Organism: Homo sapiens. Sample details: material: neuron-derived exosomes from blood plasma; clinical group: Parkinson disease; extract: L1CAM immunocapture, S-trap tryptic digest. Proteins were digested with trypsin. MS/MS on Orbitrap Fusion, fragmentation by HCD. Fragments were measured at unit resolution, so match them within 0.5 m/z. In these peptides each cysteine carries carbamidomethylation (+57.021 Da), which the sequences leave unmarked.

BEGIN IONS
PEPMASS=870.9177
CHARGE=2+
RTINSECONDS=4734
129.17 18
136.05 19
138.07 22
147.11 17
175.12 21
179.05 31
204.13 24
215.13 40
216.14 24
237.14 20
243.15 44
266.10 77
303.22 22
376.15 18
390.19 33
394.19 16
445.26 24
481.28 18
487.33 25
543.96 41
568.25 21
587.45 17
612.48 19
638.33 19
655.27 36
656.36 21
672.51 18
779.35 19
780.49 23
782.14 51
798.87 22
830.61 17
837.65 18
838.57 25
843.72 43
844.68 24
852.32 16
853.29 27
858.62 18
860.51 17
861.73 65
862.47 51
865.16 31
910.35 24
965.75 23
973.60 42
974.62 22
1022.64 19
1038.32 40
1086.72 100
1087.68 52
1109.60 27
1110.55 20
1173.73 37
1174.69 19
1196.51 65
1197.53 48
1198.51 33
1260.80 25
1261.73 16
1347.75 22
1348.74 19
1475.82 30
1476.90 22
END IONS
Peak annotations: 179.05 [y1] | 266.10 [y2] | 376.15 [y3-H2O] | 394.19 [y3] | 445.26 [b4-NH3] | 481.28 [y4] | 487.33 [b9^2] | 543.96 [b10^2] | 568.25 [y5] | 587.45 [b11^2] | 638.33 [y6-NH3] | 655.27 [y6] | 672.51 [b6] | 782.14 [b15^2] | 860.51 [b8] | 861.73 [parent-H2O^2] | 973.60 [b9] | 974.62 [b9 iso1] | 1086.72 [b10] | 1087.68 [b10 iso1] | 1173.73 [b11] | 1174.69 [b11 iso1] | 1260.80 [b12] | 1347.75 [b13] | 1348.74 [b13 iso1] | 1475.82 [b14] | 1476.90 [b14 iso1]
Proposed peptide: GM[Oxidation]TRPLSTLISSSQSC
Assignment confidence: probable, 95%
Chemical formula: C69H121N21O27S2 | Precursor mass error: +1.5 ppm | Matched intensity: 47% | Bonds covered: 9 of 15 | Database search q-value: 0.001 | Protein: Apolipoprotein B-100 (APOB, P04114) | Measured neutral mass: 1739.821 Da | Stretches of unproven order: G1-L6, S7-T8